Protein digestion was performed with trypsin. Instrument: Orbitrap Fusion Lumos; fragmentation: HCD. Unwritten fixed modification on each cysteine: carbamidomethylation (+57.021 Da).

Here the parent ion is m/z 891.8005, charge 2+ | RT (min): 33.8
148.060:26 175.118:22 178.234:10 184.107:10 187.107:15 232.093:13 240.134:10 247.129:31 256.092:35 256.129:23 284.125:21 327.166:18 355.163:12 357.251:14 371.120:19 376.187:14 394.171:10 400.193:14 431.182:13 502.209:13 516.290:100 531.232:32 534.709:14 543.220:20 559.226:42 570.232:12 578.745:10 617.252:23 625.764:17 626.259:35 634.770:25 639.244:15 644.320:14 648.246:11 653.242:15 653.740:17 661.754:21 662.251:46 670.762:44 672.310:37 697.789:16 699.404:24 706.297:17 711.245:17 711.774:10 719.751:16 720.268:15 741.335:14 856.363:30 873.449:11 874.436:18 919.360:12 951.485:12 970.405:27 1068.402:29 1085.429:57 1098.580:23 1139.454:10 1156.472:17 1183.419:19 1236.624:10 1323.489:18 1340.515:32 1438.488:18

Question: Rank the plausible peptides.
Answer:
#1 GSNYHLS(+79.97)DNDAS(+79.97)DVE - high, 99%

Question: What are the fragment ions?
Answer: 1085.429 = b10-H3PO4 | 559.226 = b5 | 672.310 = b6 | 531.232 = a5 | 247.129 = y2 | 856.363 = b8-H3PO4 | 970.405 = b9-H3PO4 | 148.060 = y1 | 543.220 = b10-H3PO4++ | 1438.488 = b13-H3PO4 | 1156.472 = b11-H3PO4 | 719.751 = b13-H3PO4++ | 741.335 = b7-H3PO4 | 644.320 = a6 | 502.209 = y5-H3PO4 | 431.182 = y4-H3PO4

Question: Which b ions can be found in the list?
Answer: b5 and b6.

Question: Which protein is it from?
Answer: Proton myo-inositol cotransporter (Slc2a13, Q3UHK1), residues 623 to 637.